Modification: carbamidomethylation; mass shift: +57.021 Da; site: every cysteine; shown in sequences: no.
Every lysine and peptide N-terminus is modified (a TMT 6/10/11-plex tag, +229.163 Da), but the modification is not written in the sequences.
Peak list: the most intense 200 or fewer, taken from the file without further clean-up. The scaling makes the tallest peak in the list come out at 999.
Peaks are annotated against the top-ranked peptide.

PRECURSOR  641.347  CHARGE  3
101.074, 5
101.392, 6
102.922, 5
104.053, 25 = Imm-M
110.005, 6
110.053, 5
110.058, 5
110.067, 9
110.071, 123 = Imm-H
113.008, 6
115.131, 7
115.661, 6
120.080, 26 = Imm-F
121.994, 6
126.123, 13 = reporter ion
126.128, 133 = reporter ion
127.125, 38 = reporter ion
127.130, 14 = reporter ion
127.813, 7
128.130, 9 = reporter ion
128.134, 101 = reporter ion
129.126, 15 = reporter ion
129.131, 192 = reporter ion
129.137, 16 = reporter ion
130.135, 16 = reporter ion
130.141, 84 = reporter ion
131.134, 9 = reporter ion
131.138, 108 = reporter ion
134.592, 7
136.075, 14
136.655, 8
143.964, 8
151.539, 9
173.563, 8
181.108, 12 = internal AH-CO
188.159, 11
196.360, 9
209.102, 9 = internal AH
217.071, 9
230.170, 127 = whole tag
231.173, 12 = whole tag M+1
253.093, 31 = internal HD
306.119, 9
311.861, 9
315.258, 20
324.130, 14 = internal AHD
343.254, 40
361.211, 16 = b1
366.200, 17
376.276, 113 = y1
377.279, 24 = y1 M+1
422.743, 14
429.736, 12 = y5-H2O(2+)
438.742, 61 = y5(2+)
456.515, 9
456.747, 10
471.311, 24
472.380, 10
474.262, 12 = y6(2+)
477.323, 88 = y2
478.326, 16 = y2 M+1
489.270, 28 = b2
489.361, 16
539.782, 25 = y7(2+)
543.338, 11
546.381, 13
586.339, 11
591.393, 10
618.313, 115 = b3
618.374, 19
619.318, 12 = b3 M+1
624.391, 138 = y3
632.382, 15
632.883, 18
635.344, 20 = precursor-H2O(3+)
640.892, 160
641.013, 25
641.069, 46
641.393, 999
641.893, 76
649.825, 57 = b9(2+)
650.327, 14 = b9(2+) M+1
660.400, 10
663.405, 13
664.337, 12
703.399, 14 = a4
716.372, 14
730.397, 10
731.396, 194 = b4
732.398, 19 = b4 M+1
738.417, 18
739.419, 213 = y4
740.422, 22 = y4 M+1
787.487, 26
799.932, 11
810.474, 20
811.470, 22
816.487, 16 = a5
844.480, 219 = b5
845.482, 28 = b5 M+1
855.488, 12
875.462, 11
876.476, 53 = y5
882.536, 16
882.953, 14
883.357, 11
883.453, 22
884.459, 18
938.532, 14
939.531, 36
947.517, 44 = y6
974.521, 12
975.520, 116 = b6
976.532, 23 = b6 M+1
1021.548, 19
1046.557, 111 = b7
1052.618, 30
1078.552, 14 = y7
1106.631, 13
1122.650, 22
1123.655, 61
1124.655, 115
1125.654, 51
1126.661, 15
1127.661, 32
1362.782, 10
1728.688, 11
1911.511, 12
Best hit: MQELLMAHDFTK [confident, 99%]
Mods: only the fixed ones
Chemical formula: C80[13C]8H142N18[15N]2O23S2
Share of listed intensity explained: 55%
Bonds covered: 11 of 11
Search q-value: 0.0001
Protein match: EH domain containing 2 (EHD2, A0ABI8ACV1)
Residues: 359-370
Taxon: Felis catus
Neutral mass: 1921.019 Da
Order not fixed by the main ion series: none

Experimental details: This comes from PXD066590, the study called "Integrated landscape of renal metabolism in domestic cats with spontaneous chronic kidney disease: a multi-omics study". Source species: Felis catus. The sample: material: kidney medulla. Protein digestion was performed with trypsin. Data were collected on Orbitrap Fusion Lumos.